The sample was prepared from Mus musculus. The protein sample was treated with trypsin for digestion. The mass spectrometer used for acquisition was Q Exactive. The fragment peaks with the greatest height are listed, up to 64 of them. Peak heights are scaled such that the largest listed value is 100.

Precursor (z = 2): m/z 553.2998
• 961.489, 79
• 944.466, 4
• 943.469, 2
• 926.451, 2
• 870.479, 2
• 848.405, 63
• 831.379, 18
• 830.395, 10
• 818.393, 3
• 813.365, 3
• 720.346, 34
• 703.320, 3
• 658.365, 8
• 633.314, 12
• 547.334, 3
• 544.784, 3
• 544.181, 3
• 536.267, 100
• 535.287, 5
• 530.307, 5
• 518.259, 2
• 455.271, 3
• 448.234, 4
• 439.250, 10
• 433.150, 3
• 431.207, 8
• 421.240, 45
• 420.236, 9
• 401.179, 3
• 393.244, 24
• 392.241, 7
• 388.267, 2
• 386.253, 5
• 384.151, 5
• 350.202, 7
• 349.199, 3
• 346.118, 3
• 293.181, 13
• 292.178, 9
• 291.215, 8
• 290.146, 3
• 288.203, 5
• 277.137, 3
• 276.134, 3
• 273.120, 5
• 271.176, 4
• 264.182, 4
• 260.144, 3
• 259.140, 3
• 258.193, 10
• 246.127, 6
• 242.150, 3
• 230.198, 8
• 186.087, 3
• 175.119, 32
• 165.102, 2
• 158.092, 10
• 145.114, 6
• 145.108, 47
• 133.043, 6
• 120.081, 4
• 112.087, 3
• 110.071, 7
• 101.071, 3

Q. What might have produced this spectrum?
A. [iTRAQ4plex]-IQSGQC[Carbamidomethyl]LR
Assignment confidence: 99%

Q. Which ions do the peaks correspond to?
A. imm(Q) 101.071, imm(R-NH3) 112.087, imm(C(cam)) 133.043, intact tag 145.108, y1-NH3 158.092, y1 175.119, a1 230.198, b1 258.193, y2-NH3 271.176, internal QSG 273.120, y2 288.203, internal GQC[Carbamidomethyl] 346.118, b2 386.253, internal QSGQ 401.179, y3-NH3 431.207, internal SGQC[Carbamidomethyl] 433.150, y3 448.234, b3-H2O 455.271, b4 530.307, p-NH3++ 544.784, y5 633.314, b5 658.365, y6-NH3 703.320, y6 720.346, b6 818.393, y7-H2O 830.395, y7-NH3 831.379, y7 848.405

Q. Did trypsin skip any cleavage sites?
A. There are none.

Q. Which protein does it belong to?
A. WD40 repeat-containing protein SMU1 (Smu1, Q3UKJ7), residues 293 to 300.

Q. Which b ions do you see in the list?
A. b1, b2, b4, b5 and b6.